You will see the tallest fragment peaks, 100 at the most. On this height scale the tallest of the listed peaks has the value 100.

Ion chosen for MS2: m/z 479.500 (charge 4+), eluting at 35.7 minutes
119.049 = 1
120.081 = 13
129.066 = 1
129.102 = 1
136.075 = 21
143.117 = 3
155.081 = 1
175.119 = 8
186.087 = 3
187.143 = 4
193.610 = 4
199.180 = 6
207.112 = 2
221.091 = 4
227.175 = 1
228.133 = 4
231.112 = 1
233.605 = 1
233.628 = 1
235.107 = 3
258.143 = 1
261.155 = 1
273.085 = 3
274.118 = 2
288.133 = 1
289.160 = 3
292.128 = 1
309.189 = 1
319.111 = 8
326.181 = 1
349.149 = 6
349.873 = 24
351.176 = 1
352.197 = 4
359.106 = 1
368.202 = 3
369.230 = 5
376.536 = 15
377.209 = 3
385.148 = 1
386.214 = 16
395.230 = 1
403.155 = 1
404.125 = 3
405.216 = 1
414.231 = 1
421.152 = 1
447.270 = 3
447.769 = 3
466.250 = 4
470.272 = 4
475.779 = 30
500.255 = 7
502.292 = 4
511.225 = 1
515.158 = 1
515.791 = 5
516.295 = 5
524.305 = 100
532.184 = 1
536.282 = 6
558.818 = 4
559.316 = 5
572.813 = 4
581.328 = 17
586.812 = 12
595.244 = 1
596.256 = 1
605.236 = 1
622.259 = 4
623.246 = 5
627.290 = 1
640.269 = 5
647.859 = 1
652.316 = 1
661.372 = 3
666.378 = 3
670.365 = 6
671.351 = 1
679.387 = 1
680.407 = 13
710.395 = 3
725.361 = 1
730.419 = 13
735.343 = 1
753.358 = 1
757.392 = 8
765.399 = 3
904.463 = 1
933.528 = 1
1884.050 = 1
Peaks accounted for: 175.119: y1; 369.230: y3; 470.272: y4; 680.407: y6; 447.270: y8(2+); 475.779: y9(2+); 524.305: y10(2+); 349.873: y10(3+); 581.328: y11(2+); 666.378: y13(2+); 221.091: b2; 349.149: b3; 640.269: b6; 753.358: b7; 352.197: y3-NH3; 933.528: y9-NH3; 515.791: y10-NH3(2+); 572.813: y11-NH3(2+); 622.259: b6-H2O; 623.246: b6-NH3; 735.343: b7-H2O; 725.361: a7; 155.081: int(PG); 186.087: int(GQ); 207.112: int(FS-CO); 228.133: int(LN); 235.107: int(FS); 258.143: int(SGL); 274.118: int(FSG-H2O); 292.128: int(FSG); 368.202: int(PGGR); 120.081: imm. F; 136.075: imm. Y; 447.769: y8(2+) M+1; 516.295: y10-NH3(2+) M+1
Interpretation: YGQFSGLNPGGRPITPPR selected as M+1
Confidence in the match: 80%
Other possibilities: YGQFSGLN[Deamidated]PGGRPITPPR - 10%
From protein: Serine/threonine-protein phosphatase PP1-alpha catalytic subunit (PPP1CA, P62136) | Residues: 306-323 | Neutral mass: 1913.971 Da (M+1 peak)

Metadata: Sample source (organism): Homo sapiens. Digestion: trypsin. The method of fragmentation was HCD.